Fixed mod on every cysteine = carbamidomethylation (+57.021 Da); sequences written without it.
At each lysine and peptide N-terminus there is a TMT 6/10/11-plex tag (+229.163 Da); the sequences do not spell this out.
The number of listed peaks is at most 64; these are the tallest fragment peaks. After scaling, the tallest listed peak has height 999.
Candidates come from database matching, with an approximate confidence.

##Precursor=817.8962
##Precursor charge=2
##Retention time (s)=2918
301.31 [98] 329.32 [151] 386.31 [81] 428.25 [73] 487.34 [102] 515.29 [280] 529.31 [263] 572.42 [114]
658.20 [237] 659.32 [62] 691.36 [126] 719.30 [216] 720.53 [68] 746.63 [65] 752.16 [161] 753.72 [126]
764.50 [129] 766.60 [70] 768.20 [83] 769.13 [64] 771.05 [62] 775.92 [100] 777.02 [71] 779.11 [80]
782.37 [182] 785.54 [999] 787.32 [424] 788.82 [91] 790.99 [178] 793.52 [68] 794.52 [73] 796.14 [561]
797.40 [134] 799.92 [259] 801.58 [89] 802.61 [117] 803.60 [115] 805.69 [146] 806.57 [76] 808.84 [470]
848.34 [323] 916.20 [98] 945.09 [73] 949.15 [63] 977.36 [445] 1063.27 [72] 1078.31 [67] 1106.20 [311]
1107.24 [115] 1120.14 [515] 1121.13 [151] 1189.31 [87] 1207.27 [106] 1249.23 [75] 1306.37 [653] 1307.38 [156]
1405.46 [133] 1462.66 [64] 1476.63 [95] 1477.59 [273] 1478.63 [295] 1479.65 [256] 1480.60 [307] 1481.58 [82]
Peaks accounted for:
y4+: 428.25
y5+ +T: 529.31
y6+ +E: 658.20
y7+ +E: 787.32
y8+ +E: 916.20
y9+ +F: 1063.27
y10+ +G: 1120.14
y12+ +GE: 1306.37
b2+ +VG: 386.31
b3+ +E: 515.29
b4+ +G: 572.42
b5+ +F: 719.30
b6+ +E: 848.34
b7+ +E: 977.36
b8+ +E: 1106.20
b9+ +T: 1207.27
a1+: 301.31
a3+: 487.34
a5+: 691.36
a8+: 1078.31
precursor-H2O++: 808.84
y6+ isotope: 659.32
b8+ isotope: 1107.24
y10+ isotope: 1121.13
y12+ isotope: 1307.38
Shortlist:
#1 VGEGFEEETVD[Dehydrated]GR 50%
#2 VGEGFEEET[Dehydrated]VDGR 30%
Observed mass: 1633.778 Da

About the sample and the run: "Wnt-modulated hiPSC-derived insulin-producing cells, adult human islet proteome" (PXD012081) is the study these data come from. Species sampled: Homo sapiens. Digestion enzyme: trypsin. MS/MS on Orbitrap Fusion, fragmentation by CID. Fragment m/z values are accurate only to about 0.5.